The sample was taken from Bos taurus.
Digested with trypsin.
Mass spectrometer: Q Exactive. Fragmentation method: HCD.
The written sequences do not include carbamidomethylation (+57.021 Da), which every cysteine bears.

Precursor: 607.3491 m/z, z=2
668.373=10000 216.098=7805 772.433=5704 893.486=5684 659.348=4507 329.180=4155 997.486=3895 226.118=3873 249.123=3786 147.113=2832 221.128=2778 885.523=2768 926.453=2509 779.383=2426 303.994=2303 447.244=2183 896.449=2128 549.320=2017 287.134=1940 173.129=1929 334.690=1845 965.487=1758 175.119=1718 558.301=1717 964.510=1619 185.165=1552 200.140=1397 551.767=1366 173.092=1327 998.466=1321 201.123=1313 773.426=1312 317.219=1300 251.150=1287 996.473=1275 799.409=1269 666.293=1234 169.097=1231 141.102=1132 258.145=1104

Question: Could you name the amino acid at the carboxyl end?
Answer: R (arginine).

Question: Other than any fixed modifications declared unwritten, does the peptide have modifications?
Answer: No, nothing to report.

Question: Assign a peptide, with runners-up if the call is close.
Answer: TNLLITSAQPR (99%)

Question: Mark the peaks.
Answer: 175.119 y(1)+, 216.098 b(2)+, 287.134 internal SAQ, 329.180 b(3)+, 558.301 y(5)+, 659.348 y(6)+, 772.433 y(7)+, 885.523 y(8)+

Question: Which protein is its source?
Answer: Immunoglobulin superfamily DCC subclass member 4 (IGDCC4, F1MGX7), residues 295 to 305.

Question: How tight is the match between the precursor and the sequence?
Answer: The m/z should be 607.3486 in theory, so the error is +0.8 ppm.